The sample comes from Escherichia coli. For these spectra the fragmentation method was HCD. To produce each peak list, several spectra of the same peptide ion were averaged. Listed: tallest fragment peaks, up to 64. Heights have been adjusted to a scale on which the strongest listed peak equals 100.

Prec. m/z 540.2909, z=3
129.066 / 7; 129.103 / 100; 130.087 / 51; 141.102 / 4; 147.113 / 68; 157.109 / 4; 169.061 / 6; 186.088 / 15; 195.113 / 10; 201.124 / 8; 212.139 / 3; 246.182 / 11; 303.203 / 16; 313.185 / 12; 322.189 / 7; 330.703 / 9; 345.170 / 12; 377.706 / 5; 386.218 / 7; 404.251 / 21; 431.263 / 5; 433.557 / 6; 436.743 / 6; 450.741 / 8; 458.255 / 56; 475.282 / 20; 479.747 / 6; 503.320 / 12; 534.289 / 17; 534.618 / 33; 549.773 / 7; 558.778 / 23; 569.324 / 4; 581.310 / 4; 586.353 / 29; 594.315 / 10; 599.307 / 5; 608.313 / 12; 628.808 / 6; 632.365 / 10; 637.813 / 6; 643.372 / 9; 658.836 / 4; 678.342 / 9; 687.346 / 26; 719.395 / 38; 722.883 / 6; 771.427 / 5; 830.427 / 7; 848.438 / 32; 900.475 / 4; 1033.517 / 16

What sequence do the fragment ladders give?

The neutral mass is 1617.851 Da for the 3+ precursor at m/z 540.2909.

Stepping through the y ions from the C-terminus, beginning from water plus a proton (19.018):
y1 147.113: +128.095 = K
y2 246.182: +99.069 = V
y3 303.203: +57.021 = G
y4 404.251: +101.048 = T
y5 503.320: +99.069 = V
y6 632.365: +129.045 = E
y7 719.395: +87.030 = S
y8 848.438: +129.043 = E
y10 1033.517: +185.079 = a gap that fits A + N, or G + Q (order open)
Intact peptide (MH+) less the final y ion: 585.34 = a stretch that the mass alone does not identify

Starting from a proton (1.007), the b series reads from the N-terminus:
b? 345.170: +344.163 = a stretch that the mass alone does not identify
b? 458.255: +113.085 = L/I
b? 586.353: +128.098 = K
b? 643.372: +57.019 = G
b? 771.427: +128.055 = Q
b? 900.475: +129.048 = E

The steps fix <gap 344.163>LKGQESEVTGVK, where a mass stands for residues that they leave open. L stands for leucine or isoleucine, which have the same mass.

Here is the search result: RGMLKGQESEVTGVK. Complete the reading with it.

344.163 = RGM (calculated 344.163)
Calculated mass 1617.851 Da; observed 1617.851 Da.

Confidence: very strong
Peak labels: 147.11 [y1+], 246.18 [y2+], 303.20 [y3+], 404.25 [y4+], 503.32 [y5+], 632.37 [y6+], 719.40 [y7+], 848.44 [y8+], 1033.52 [y10+], 581.31 [y11++], 345.17 [b3+], 458.26 [b4+], 586.35 [b5+], 643.37 [b6+], 322.19 [b6++], 771.43 [b7+], 386.22 [b7++], 900.48 [b8+], 450.74 [b8++], 558.78 [b10++], 608.31 [b11++], 658.84 [b12++], 687.35 [b13++], 129.10 [y1-H2O+], 130.09 [y1-NH3+], 830.43 [y8-H2O+], 479.75 [y9-H2O++], 722.88 [y14-H2O++], 569.32 [b5-NH3+], 313.19 [b6-H2O++], 377.71 [b7-NH3++], 549.77 [b10-H2O++], 599.31 [b11-H2O++], 678.34 [b13-H2O++], 534.29 [precursor-H2O+++], 534.62 [precursor-NH3+++], 186.09 [internal GQ], 201.12 [internal VT]